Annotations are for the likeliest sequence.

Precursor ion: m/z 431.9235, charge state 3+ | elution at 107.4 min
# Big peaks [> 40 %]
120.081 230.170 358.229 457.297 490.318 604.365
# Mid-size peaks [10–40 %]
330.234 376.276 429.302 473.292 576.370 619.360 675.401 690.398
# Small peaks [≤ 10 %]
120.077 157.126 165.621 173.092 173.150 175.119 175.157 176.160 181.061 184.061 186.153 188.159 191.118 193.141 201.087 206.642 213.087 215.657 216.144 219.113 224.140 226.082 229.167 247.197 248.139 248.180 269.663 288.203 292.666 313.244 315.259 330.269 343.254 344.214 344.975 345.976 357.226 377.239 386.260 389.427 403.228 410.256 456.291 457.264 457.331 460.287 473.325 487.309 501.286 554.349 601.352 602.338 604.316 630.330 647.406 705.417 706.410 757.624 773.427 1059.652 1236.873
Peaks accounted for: 120.08 [imm F], 173.09 [int(AE-CO)], 191.12 [int(FA-CO)], 201.09 [int(AE)], 219.11 [int(FA)], 230.17 [tag ion], 330.23 [a(1)], 358.23 [b(1)], 376.28 [y(1)], 429.30 [a(2)], 457.30 [b(2)], 473.29 [y(2)-NH3], 490.32 [y(2)], 576.37 [a(3)], 601.35 [y(3)-H2O], 602.34 [y(3)-NH3], 604.37 [b(3)], 619.36 [y(3)], 647.41 [a(4)], 675.40 [b(4)], 690.40 [y(4)]
Putative IDs:
1. [TMT6plex]-QVFAENK[TMT6plex], 0.98
Modifications: a TMT 6/10/11-plex tag on the N-terminus and a TMT 6/10/11-plex tag on K7
Precursor error: -0.6 ppm
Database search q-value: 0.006
Source protein: X-ray repair cross-complementing protein 5 (XRCC5, P13010)
Position in protein: 45-51
Neutral mass: 1292.749 Da
Residues the ladder does not order: none

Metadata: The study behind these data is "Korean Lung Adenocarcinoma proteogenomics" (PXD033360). Taxon: Homo sapiens. Sample details: material: lung tissue; clinical group: never-smoker lung adenocarcinoma without EGFR or ALK alteration; extract: tryptic peptides, high-pH reversed-phase fraction, global proteome; fraction: 2. The digesting enzyme was trypsin. Note that the data were acquired on Q Exactive with HCD fragmentation.